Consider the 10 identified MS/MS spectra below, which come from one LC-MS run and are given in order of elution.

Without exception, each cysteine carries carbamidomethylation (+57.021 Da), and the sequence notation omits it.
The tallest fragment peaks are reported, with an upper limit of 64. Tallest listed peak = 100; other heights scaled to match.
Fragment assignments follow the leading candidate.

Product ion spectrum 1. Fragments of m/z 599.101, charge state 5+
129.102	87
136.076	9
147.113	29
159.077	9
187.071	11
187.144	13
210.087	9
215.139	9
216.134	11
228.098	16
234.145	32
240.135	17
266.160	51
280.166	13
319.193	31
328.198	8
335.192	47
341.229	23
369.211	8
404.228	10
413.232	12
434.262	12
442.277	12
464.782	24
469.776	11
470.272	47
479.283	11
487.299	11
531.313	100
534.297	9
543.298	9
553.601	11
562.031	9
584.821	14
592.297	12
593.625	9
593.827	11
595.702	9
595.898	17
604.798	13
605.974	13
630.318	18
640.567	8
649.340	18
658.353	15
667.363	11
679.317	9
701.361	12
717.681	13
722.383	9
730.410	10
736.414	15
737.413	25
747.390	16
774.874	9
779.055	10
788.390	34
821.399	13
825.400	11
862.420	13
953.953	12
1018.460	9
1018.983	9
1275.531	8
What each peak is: 147.113 y1 | 234.145 y2 | 335.192 y3 | 434.262 y4 | 531.313 y5 | 266.160 y5++ | 747.390 y7 | 862.420 y8 | 774.874 y14++ | 953.953 y17++ | 1018.460 y18++ | 679.317 y18+++ | 341.229 b3 | 470.272 b4 | 328.198 b6++ | 543.298 b10++ | 593.827 b11++ | 658.353 b12++ | 722.383 b13++ | 605.974 b16+++ | 129.102 y1-H2O | 216.134 y2-H2O | 319.193 b6-H2O++ | 413.232 b8-H2O++ | 469.776 b9-H2O++ | 534.297 b10-H2O++ | 584.821 b11-H2O++ | 649.340 b12-H2O++ | 442.277 a4 | 595.702 p-NH3^5 | 159.077 internal GE-CO | 187.071 internal GE | 187.144 internal TI-CO | 215.139 internal TI | 595.898 p-NH3^5 isotope
Putative peptide: RIAEKGSTIETEQKEDKGEDSEPVTSK (0.99)

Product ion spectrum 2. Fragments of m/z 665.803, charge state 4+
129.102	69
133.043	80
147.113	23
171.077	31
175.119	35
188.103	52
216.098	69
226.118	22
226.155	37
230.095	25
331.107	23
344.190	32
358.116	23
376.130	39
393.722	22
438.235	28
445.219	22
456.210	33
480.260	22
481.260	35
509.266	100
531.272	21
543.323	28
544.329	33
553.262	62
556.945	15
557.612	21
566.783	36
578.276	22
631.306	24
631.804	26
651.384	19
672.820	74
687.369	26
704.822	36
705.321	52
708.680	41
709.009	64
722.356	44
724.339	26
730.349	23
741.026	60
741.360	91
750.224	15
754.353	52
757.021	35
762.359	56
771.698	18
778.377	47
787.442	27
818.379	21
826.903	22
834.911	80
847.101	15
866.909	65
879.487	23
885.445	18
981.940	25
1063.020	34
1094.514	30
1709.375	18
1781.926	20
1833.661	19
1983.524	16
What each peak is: 175.119 y1 | 531.272 y4 | 687.369 y5 | 344.190 y5++ | 445.219 y7++ | 509.266 y8++ | 566.783 y9++ | 631.306 y10++ | 704.822 y11++ | 754.353 y12++ | 818.379 y13++ | 866.909 y14++ | 578.276 y14+++ | 981.940 y16++ | 1094.514 y18++ | 762.359 y19+++ | 216.098 b2 | 376.130 b3 | 672.820 y11-CH4SO++ | 722.356 y12-CH4SO++ | 834.911 y14-CH4SO++ | 358.116 b3-H2O | 188.103 a2 | 438.235 internal PPKD | 456.210 internal PKDD | 553.262 internal PPKDD | 133.043 immonium C(cam) | 631.804 y10++ isotope | 705.321 y11++ isotope
Putative peptide: NTCPPKDDPQVM[+15.9949]EDKSDRPVCR (0.99)

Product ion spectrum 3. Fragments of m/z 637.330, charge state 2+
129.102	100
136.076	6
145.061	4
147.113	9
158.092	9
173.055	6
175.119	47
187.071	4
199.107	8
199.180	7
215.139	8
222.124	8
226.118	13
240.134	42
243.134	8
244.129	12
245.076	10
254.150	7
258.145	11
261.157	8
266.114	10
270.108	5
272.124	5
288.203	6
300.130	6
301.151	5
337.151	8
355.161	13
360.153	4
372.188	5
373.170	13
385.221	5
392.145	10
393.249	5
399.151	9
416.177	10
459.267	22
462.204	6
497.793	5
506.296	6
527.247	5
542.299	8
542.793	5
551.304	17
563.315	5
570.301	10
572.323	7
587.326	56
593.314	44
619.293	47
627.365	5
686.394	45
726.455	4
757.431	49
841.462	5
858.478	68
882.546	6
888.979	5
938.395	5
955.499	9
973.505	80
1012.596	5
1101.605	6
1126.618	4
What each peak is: 175.119 y1 | 288.203 y2 | 459.267 y4 | 587.326 y5 | 686.394 y6 | 757.431 y7 | 858.478 y8 | 973.505 y9 | 1101.605 y10 | 551.304 y10++ | 173.055 b1 | 301.151 b2 | 416.177 b3 | 158.092 y1-NH3 | 385.221 y3-NH3 | 570.301 y5-NH3 | 955.499 y9-H2O | 542.299 y10-H2O++ | 542.793 y10-NH3++ | 399.151 b3-NH3 | 145.061 a1 | 244.129 internal KD | 300.130 internal QGN
Putative peptide: [+43.0058]-EKDTAVQGNIR (0.99)

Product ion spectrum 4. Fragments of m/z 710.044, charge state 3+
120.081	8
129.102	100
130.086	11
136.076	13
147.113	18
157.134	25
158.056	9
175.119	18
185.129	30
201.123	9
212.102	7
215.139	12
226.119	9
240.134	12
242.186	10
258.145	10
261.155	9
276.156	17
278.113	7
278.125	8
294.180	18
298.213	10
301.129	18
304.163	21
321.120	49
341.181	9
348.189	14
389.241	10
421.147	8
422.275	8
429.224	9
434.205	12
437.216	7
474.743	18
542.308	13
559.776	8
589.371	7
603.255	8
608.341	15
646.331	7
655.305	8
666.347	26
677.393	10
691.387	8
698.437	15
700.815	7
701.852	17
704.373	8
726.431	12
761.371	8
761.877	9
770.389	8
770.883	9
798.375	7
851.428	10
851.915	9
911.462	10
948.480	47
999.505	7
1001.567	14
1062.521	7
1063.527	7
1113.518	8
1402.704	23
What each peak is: 147.113 y1 | 294.180 y2 | 422.275 y3 | 608.341 y5 | 851.428 y7 | 948.480 y8 | 474.743 y8++ | 1062.521 y9 | 1402.704 y12 | 701.852 y12++ | 770.389 y13++ | 851.915 y14++ | 185.129 b2 | 298.213 b3 | 589.371 b5 | 726.431 b6 | 129.102 y1-H2O | 130.086 y1-NH3 | 761.371 y13-H2O++ | 999.505 y17-NH3++ | 157.134 a2 | 698.437 a6 | 704.373 p-NH3+++ | 341.181 internal PDK | 429.224 internal KYH | 542.308 internal LKYH | 655.305 internal PNEGEK | 120.081 immonium F | 136.076 immonium Y | 761.877 y13-H2O++ isotope | 1063.527 y9 isotope
Putative peptide: LALKYHPDKNPNEGEKFK (0.99)

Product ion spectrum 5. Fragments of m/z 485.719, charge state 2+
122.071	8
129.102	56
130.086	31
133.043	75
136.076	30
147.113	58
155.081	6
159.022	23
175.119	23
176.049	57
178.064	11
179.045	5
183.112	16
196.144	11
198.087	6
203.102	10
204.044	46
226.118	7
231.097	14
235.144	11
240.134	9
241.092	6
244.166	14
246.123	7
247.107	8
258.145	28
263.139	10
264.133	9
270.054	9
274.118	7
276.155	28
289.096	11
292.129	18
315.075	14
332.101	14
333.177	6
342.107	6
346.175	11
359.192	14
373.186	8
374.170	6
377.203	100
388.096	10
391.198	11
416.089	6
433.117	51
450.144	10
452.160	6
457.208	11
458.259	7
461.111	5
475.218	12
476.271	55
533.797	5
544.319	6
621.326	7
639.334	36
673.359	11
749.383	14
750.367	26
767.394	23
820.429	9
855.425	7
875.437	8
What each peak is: 147.113 y1 | 276.155 y2 | 377.203 y3 | 476.271 y4 | 639.334 y5 | 767.394 y6 | 204.044 b1 | 332.101 b2 | 129.102 y1-H2O | 130.086 y1-NH3 | 258.145 y2-H2O | 359.192 y3-H2O | 458.259 y4-H2O | 621.326 y5-H2O | 749.383 y6-H2O | 750.367 y6-NH3 | 315.075 b2-NH3 | 176.049 a1 | 203.102 internal TE-CO | 231.097 internal TE | 235.144 internal YV-CO | 263.139 internal YV | 264.133 internal QY-CO | 292.129 internal QY | 391.198 internal QYV | 133.043 immonium C(cam) | 136.076 immonium Y
Putative peptide: [+43.0058]-CQYVTEK (0.99)

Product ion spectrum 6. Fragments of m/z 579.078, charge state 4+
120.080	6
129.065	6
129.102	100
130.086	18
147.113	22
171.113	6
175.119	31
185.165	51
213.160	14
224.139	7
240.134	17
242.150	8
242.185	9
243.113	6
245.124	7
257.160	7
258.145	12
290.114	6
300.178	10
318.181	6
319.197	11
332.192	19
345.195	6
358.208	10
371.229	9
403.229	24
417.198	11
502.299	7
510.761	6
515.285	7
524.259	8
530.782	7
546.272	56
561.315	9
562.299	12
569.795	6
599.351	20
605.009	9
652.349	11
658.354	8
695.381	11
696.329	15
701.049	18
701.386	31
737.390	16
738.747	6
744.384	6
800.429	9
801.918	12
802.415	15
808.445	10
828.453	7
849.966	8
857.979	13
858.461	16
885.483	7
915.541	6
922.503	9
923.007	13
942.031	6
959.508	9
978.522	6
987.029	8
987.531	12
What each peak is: 147.113 y1 | 332.192 y3 | 403.229 y4 | 502.299 y5 | 599.351 y6 | 300.178 y6++ | 737.390 y14++ | 801.918 y15++ | 858.461 y16++ | 922.503 y17++ | 987.029 y18++ | 658.354 y18+++ | 701.049 y19+++ | 738.747 y20+++ | 213.160 b2 | 857.979 b15++ | 129.102 y1-H2O | 130.086 y1-NH3 | 257.160 y2-H2O | 258.145 y2-NH3 | 800.429 y8-NH3 | 978.522 y18-NH3++ | 185.165 a2 | 371.229 internal LKE | 120.080 immonium F | 701.386 y19+++ isotope | 802.415 y15++ isotope | 923.007 y17++ isotope | 987.531 y18++ isotope
Putative peptide: VLKEKIEAEKGRDAFPVAGQK (0.99)

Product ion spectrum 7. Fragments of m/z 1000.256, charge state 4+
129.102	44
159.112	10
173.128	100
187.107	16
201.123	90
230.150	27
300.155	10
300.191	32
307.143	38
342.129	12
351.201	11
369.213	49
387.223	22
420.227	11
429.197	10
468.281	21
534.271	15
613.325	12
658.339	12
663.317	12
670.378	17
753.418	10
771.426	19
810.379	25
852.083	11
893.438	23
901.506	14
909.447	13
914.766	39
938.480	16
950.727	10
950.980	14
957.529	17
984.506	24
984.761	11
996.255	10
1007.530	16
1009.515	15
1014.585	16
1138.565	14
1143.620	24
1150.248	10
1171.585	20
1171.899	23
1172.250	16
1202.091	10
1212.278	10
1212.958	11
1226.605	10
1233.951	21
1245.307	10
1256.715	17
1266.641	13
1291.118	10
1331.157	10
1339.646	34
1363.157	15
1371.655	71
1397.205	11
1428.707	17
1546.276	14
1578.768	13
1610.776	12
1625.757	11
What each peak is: 307.143 y2 | 420.227 y3 | 534.271 y4 | 663.317 y5 | 810.379 y6 | 938.480 y7 | 1009.515 y8 | 1007.530 y16++ | 1371.655 y22++ | 914.766 y22+++ | 1171.585 y29+++ | 1266.641 y32+++ | 201.123 b2 | 300.191 b3 | 387.223 b4 | 901.506 b9 | 1014.585 b10 | 1143.620 b11 | 1256.715 b12 | 129.102 y1-H2O | 1363.157 y22-NH3++ | 369.213 b4-H2O | 468.281 b5-H2O | 173.128 a2 | 159.112 internal VS-CO | 187.107 internal VS | 230.150 internal TK | 300.155 internal EGL | 342.129 internal PED | 429.197 internal EGLE
Putative peptide: SLVSVTKEGLELPEDEEEKKKM[+15.9949]EESKAKFENLCK (0.90)

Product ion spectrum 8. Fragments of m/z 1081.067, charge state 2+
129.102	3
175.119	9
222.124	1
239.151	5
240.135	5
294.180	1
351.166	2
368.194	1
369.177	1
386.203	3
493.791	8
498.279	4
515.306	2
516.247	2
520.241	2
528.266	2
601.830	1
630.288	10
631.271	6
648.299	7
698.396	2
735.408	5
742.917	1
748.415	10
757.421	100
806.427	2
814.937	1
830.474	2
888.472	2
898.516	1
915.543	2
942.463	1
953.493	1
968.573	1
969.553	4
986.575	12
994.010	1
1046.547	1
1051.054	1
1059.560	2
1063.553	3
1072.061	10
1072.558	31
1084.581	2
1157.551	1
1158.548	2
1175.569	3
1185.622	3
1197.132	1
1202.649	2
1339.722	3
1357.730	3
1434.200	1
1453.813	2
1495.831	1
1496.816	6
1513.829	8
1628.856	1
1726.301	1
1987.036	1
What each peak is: 175.119 y1 | 515.306 y4 | 915.543 y8 | 986.575 y9 | 493.791 y9++ | 1202.649 y11 | 601.830 y11++ | 1513.829 y14 | 757.421 y14++ | 1628.856 y15 | 814.937 y15++ | 888.472 y16++ | 386.203 b3 | 648.299 b5 | 1175.569 b10 | 1987.036 b18 | 994.010 b18++ | 498.279 y4-NH3 | 698.396 y6-NH3 | 898.516 y8-NH3 | 968.573 y9-H2O | 969.553 y9-NH3 | 1084.581 y10-NH3 | 1185.622 y11-NH3 | 1495.831 y14-H2O | 1496.816 y14-NH3 | 748.415 y14-H2O++ | 806.427 y15-NH3++ | 239.151 b2-H2O | 240.135 b2-NH3 | 368.194 b3-H2O | 369.177 b3-NH3 | 516.247 b4-NH3 | 630.288 b5-H2O | 631.271 b5-NH3 | 942.463 b8-NH3 | 1157.551 b10-H2O | 1072.061 p-H2O++ | 1072.558 p-NH3++ | 520.241 internal KEFD | 528.266 internal PTITD
Putative peptide: QKEFDPTITDASLSLPSRR (0.90)

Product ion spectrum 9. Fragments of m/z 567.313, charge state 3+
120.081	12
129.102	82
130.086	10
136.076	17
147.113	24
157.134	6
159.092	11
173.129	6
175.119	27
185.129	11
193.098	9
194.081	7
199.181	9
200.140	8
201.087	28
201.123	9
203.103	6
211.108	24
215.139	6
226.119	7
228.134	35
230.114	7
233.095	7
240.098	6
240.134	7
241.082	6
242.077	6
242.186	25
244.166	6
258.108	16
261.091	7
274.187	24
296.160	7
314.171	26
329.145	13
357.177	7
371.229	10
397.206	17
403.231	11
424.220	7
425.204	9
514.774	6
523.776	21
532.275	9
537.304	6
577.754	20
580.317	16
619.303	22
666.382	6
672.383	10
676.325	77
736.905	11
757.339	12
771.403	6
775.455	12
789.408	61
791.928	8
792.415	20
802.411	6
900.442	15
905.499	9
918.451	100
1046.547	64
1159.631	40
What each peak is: 175.119 y1 | 274.187 y2 | 403.231 y3 | 532.275 y4 | 619.303 y5 | 676.325 y6 | 789.408 y7 | 918.451 y8 | 1046.547 y9 | 523.776 y9++ | 1159.631 y10 | 580.317 y10++ | 672.383 y12++ | 736.905 y13++ | 228.134 b2 | 357.177 b3 | 771.403 y7-H2O | 900.442 y8-H2O | 514.774 y9-H2O++ | 791.928 y14-H2O++ | 792.415 y14-NH3++ | 211.108 b2-NH3 | 200.140 a2 | 157.134 internal AI-CO | 185.129 internal AI | 201.087 internal EA | 230.114 internal QE-CO | 240.098 internal QE-H2O | 242.186 internal LK | 258.108 internal QE | 296.160 internal EAI-H2O | 314.171 internal EAI | 329.145 internal QEA | 371.229 internal LKE
Putative peptide: VQEAILKELGSEEVR (0.99)

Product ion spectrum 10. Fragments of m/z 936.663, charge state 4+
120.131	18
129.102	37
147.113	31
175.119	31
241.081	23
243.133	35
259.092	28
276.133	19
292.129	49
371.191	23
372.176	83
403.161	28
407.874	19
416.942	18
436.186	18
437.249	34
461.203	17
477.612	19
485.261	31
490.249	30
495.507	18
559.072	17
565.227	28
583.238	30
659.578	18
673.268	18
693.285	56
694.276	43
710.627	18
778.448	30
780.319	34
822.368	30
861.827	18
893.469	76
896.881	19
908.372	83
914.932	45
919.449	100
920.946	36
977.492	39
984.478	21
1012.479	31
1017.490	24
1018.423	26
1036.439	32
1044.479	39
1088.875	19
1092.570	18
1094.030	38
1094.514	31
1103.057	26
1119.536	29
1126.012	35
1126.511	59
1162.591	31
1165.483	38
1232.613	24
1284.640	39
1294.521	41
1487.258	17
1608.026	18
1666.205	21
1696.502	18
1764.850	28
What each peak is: 147.113 y1 | 436.186 y3 | 565.227 y4 | 694.276 y5 | 822.368 y6 | 914.932 y14++ | 1044.479 y17++ | 1126.012 y18++ | 693.285 b5 | 780.319 b6 | 908.372 b7 | 1036.439 b8 | 1165.483 b9 | 583.238 b9++ | 1294.521 b10 | 129.102 y1-H2O | 1119.536 y9-CH4SO | 1764.850 y14-CH4SO | 1012.479 y17-CH4SO++ | 1018.423 b8-H2O | 292.129 internal YGA | 371.191 internal EQL | 1126.511 y18++ isotope
Putative peptide: ERYEDSQQEEAQYGAMFQEQLM[+15.9949]TLKEECEK (0.85); or anything else (0.15)

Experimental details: Organism(s): Homo sapiens. Protease: trypsin. Precursor fragmentation: HCD.